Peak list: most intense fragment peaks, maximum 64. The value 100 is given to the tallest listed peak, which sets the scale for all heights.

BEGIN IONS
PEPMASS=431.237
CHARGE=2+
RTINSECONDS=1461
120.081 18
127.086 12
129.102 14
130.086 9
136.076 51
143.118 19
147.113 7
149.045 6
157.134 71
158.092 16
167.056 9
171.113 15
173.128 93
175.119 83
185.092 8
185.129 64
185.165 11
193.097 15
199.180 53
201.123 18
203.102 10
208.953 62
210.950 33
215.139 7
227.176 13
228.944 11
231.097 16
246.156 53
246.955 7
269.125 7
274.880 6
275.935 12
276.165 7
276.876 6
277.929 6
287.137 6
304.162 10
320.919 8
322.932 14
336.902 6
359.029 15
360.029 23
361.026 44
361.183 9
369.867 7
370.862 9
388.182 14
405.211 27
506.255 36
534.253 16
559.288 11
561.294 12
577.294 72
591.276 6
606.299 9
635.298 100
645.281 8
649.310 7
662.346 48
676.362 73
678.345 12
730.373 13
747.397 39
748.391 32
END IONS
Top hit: LLTETER (confident)
Modifications: none
Elemental formula: C36H64N10O14
Calculated monoisotopic mass: 860.4603 Da
Share of listed intensity explained: 25%
Species: Salpingoeca rosetta
Neutral mass: 860.459 Da
Order not shown by the fragments: none
Fragment annotation: {"y1-NH3": 158.092, "y1": 175.119, "a2": 199.180, "b2": 227.176, "y2-NH3": 287.137, "y2": 304.162, "y3-NH3": 388.182, "y3": 405.211, "y4": 534.253, "y5": 635.298, "y6-H2O": 730.373, "y6": 748.391}
Apparently also in the isolation window: LAVATTER (2+, m/z 430.75): b2 185.129, y4 506.255, y5 577.294, y6 676.362, y7 747.397

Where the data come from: The study examines the function and protein binding partners of the bacterial sulfonolipid IOR-1A, an inhibitor of rosette formation in the choanoflagellate Salpingoeca rosetta. Synthetic photoaffinity IOR probes were applied to live cells or lysates of S. rosetta and of the bacteria Algoriphagus machipongonensis and Echinicola pacifica. After UV crosslinking, probe-bound proteins were enriched and identified by chemical proteomics. Digestion enzyme: trypsin.